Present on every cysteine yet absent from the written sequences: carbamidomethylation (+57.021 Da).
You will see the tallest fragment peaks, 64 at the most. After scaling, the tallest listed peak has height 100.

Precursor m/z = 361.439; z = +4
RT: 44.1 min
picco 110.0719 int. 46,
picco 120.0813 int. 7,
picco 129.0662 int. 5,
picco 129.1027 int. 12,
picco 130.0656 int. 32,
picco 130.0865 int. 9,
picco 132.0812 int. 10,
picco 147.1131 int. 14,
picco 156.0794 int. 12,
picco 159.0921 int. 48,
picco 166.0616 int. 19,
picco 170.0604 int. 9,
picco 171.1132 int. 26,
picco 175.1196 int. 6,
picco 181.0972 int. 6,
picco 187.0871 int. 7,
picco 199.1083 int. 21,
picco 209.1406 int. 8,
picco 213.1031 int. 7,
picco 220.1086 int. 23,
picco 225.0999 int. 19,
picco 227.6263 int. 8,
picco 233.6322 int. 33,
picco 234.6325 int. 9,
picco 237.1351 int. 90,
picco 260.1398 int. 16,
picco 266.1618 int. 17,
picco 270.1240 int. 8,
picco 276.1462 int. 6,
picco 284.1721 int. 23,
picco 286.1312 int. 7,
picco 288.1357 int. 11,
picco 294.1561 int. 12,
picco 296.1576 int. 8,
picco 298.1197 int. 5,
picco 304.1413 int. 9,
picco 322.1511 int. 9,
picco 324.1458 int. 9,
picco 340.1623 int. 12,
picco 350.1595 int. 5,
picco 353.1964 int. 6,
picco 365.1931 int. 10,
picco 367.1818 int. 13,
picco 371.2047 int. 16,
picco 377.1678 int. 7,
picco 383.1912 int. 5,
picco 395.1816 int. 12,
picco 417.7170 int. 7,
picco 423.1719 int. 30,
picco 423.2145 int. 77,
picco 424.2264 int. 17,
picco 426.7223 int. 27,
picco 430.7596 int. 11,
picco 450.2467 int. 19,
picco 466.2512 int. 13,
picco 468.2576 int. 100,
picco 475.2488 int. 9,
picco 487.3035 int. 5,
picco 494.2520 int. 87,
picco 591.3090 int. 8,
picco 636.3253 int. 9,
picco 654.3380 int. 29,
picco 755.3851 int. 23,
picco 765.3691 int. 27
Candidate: VHWAPPTWPSHK
Confidence: 0.99
Chemical formula: C70H95N19O15
Bonds covered: 10 of 11
Protein match: Interleukin-27 receptor subunit alpha (IL27RA, Q6UWB1)
Residues: 149-160
Taxon: Homo sapiens
Precursor neutral mass: 1441.727 Da
Order not shown by the fragments: V1-H2
Ion assignments: 147.11: y1 +K; 284.17: y2 +H; 371.20: y3 +S; 468.26: y4 +P; 234.63: y4(2+); 654.34: y5 +W; 755.39: y6 +T; 426.72: y7(2+) +P; 475.25: y8(2+) +P; 237.14: b2 +VH; 423.21: b3 +W; 494.25: b4 +A; 591.31: b5 +P; 296.16: b5(2+); 129.10: y1-H2O; 130.09: y1-NH3; 266.16: y2-H2O; 353.20: y3-H2O; 450.25: y4-H2O; 636.33: y5-H2O; 417.72: y7-H2O(2+); 209.14: a2; 171.11: int. PT-CO; 181.10: int. PT-H2O; 199.11: int. PT; 225.10: int. SH; 260.14: int. TW-CO; 270.12: int. TW-H2O; 288.14: int. TW; 304.14: int. PSH-H2O; 322.15: int. PSH; 324.15: int. HW; 395.18: int. HWA; 110.07: immonium H; 159.09: immonium W

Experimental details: The sample material stems from Homo sapiens. Fragmentation method: HCD.